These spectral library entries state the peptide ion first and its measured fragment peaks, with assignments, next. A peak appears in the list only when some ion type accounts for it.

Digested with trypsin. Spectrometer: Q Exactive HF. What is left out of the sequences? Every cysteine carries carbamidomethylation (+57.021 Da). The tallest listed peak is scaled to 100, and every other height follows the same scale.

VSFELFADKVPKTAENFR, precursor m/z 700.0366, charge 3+
pico m/z 175.119, int. 11 y1+
pico m/z 187.107, int. 13 b2+
pico m/z 595.336, int. 15 y10++
pico m/z 688.372, int. 14 y12++
pico m/z 688.868, int. 14 y12++ isotope
pico m/z 737.364, int. 12 y6+
pico m/z 818.436, int. 17 y14++
pico m/z 962.504, int. 100 y8+
pico m/z 1061.567, int. 18 y9+
pico m/z 1304.691, int. 27 y11+
pico m/z 1522.795, int. 30 y13+
Match confidence: 0.99

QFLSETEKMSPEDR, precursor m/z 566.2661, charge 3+
pico m/z 120.081, int. 24 immonium F
pico m/z 173.129, int. 15 int(LS-CO)
pico m/z 175.119, int. 36 y1+
pico m/z 201.124, int. 9 int(LS)
pico m/z 217.082, int. 10 int(SE)
pico m/z 227.104, int. 7 int(PE)
pico m/z 248.138, int. 12 a2+
pico m/z 258.623, int. 16 y4++
pico m/z 276.134, int. 8 b2+
pico m/z 290.145, int. 19 y2+
pico m/z 372.190, int. 6 b3-NH3+
pico m/z 431.707, int. 10 y7++
pico m/z 516.240, int. 51 y4+
pico m/z 546.750, int. 13 y9++
pico m/z 587.287, int. 9 b5-H2O+
pico m/z 603.271, int. 65 y5+
pico m/z 702.324, int. 7 y12-H2O++
pico m/z 734.309, int. 63 y6+
pico m/z 862.409, int. 19 y7+
pico m/z 1308.571, int. 100 y11+
pico m/z 1421.659, int. 41 y12+
Match confidence: 0.99